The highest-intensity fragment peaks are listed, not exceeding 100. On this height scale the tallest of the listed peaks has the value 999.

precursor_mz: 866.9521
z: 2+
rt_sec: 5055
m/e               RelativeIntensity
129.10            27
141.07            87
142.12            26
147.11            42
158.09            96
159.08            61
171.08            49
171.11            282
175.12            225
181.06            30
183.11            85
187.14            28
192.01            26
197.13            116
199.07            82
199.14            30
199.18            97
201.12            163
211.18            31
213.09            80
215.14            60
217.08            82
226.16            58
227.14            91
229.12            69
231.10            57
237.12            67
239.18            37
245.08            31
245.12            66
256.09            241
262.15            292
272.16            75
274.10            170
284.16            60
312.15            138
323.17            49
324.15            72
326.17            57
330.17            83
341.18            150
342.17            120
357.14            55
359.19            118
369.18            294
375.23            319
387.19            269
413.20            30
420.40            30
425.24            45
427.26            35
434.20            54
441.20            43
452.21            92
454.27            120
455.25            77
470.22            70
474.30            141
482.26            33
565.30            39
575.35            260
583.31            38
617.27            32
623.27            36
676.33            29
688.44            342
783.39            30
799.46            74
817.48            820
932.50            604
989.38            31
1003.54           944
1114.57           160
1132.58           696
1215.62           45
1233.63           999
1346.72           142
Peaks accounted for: [(175.12, "y1"), (262.15, "y2"), (375.23, "y3"), (474.30, "y4"), (575.35, "y5"), (688.44, "y6"), (817.48, "y7"), (932.50, "y8"), (1003.54, "y9"), (1132.58, "y10"), (1233.63, "y11"), (1346.72, "y12"), (171.11, "b2"), (272.16, "b3"), (387.19, "b4"), (158.09, "y1-17"), (245.12, "y2-17"), (1114.57, "y10-18"), (1215.62, "y11-18"), (369.18, "b4-18"), (482.26, "b5-18"), (583.31, "b6-18"), (783.39, "b8-18"), (359.19, "a4"), (141.07, "internal GT-18"), (159.08, "internal GT"), (183.11, "internal TV-18"), (187.14, "internal LT-28"), (197.13, "internal LT-18"), (199.07, "internal TD-18"), (201.12, "internal TV"), (213.09, "internal TE-18"), (215.14, "internal LT"), (217.08, "internal TD"), (229.12, "internal DL"), (231.10, "internal TE"), (245.08, "internal DE"), (256.09, "internal GTD-18"), (274.10, "internal GTD"), (312.15, "internal TDL-18"), (330.17, "internal TDL")]
ID: LGTDLTEADELTVISR - 99%
Modified residues: none
Molecular formula: C73H125N19O29
Explained intensity: 82%
Backbone bonds with an ion: 14 of 15
Source protein: GatB/YqeY domain-containing protein (BG04_1551, A0A0B6AIX5)
Protein's organism: Priestia megaterium
Neutral mass: 1731.890 Da

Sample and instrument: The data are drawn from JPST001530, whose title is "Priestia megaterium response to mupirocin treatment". Species: Priestia megaterium NBRC 15308 = ATCC 14581. Conditions of this sample: strain: NBRC 15308 (ATCC 14581). Proteins were proteolysed with trypsin. Spectra from Q Exactive.